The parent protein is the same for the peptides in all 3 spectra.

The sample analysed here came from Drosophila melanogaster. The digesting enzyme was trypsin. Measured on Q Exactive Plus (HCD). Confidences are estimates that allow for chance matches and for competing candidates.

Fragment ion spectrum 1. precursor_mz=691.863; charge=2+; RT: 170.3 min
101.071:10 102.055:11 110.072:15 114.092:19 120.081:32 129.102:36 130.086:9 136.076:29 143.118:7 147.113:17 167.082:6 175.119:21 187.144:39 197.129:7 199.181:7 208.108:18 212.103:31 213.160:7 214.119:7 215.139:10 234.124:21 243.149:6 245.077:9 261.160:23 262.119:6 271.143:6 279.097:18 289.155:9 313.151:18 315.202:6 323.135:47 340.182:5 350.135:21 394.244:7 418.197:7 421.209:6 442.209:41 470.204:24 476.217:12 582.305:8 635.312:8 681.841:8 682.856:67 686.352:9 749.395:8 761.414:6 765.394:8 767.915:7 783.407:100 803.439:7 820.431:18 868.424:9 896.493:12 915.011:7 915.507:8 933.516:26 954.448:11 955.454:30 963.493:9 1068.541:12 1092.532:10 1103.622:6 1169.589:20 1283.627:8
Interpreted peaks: y1 +K at 147.113, y3 +C(+125.05)T at 476.217, y5 +PI at 686.352, y6 +P at 783.407, y7 +L at 896.493, y1-H2O at 129.102, y1-NH3 at 130.086, y6-H2O at 765.394, b2-H2O at 208.108, b3-NH3 at 323.135, b4-NH3 at 470.204, b5-H2O at 582.305, a1 at 101.071, parent-H2O++ at 682.856, imm F at 120.081
Candidates:
* QPNFLPPIC(+125.05)TK - 99%
Another precursor seems to contribute: YDAVLANLEFAR [z=2] - y1 at 175.119, b2 at 279.097, b3 at 350.135, y6 at 749.395, y7 at 820.431, y8 at 933.516, y10 at 1103.622

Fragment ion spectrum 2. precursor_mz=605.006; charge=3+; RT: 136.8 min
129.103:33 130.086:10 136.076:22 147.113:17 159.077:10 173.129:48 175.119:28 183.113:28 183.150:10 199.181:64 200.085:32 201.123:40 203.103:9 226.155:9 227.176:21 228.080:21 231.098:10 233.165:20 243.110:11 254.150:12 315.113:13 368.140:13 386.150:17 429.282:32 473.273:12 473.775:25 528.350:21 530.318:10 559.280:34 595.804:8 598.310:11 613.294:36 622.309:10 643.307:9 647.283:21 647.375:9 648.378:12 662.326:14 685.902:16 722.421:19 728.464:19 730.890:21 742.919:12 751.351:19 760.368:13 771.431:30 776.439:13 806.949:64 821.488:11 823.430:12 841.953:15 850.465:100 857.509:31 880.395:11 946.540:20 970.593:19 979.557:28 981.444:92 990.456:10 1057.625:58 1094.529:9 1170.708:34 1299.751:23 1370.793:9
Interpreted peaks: y1 +K at 147.113, y4 +GPK at 429.282, y5 +V at 528.350, y7 +TV at 728.464, y8 +E at 857.509, y9 +I at 970.593, y10 +S at 1057.625, y11 +L at 1170.708, y12 +E at 1299.751, y13 +A at 1370.793, y13++ at 685.902, y14++ +N at 742.919, y15++ +G at 771.431, y16++ +A at 806.949, y17++ +S at 850.465, b2 +IS at 201.123, b7 at 643.307, y1-H2O at 129.103, y1-NH3 at 130.086, y17-NH3++ at 841.953, b2-H2O at 183.113, b3-H2O at 254.150, a2 at 173.129, internal SA at 159.077, internal ET-CO at 203.103, internal PK at 226.155, internal ET at 231.098, internal AGN at 243.110
Candidates:
* ISAGNAELSIETVVGPKK - 99%

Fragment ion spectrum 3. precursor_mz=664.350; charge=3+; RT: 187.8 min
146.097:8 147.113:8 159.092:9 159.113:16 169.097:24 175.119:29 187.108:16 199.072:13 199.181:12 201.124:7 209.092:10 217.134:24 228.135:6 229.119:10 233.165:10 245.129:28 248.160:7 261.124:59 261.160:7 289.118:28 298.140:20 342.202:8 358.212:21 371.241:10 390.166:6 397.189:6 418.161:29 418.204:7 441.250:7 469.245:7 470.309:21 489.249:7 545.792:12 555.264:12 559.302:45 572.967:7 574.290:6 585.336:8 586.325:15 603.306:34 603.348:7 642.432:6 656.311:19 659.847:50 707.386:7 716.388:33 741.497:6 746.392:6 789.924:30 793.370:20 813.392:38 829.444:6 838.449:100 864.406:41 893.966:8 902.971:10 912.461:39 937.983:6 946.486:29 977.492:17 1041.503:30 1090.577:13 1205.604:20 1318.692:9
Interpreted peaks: y1 +R at 175.119, y3 +QD at 418.204, y4 +H at 555.264, y5 +T at 656.311, y6 +H at 793.370, y6++ at 397.189, y7 +A at 864.406, y8 +I at 977.492, y8++ at 489.249, y9 +L at 1090.577, y9++ at 545.792, y10 +D at 1205.604, y10++ at 603.306, y11 +I at 1318.692, y11++ at 659.847, y12++ +L at 716.388, y13++ +F at 789.924, y14++ +P at 838.449, y14+++ at 559.302, y15++ +E at 902.971, y16++ +S at 946.486, b2 +VS at 187.108, y12-H2O++ at 707.386, y14-H2O++ at 829.444, y15-H2O++ at 893.966, b2-H2O at 169.097, b3-H2O at 298.140, a2 at 159.113, internal ID-CO at 201.124, internal PF-CO at 217.134, internal ID at 229.119, internal FL-CO at 233.165, internal PF at 245.129, internal FL at 261.160, internal LID at 342.202, internal PFL at 358.212, internal PFLID at 586.325
Candidates:
* VSEPFLIDLIAHTHQDR - 99%

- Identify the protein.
  Ubiquitin conjugation factor E4 B (Ube4B, Q9VK44).

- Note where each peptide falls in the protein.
  ISAGNAELSIETVVGPKK (182-199), VSEPFLIDLIAHTHQDR (416-432), QPNFLPPICTK (488-498).

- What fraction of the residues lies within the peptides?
  4% (46 of 1217 residues).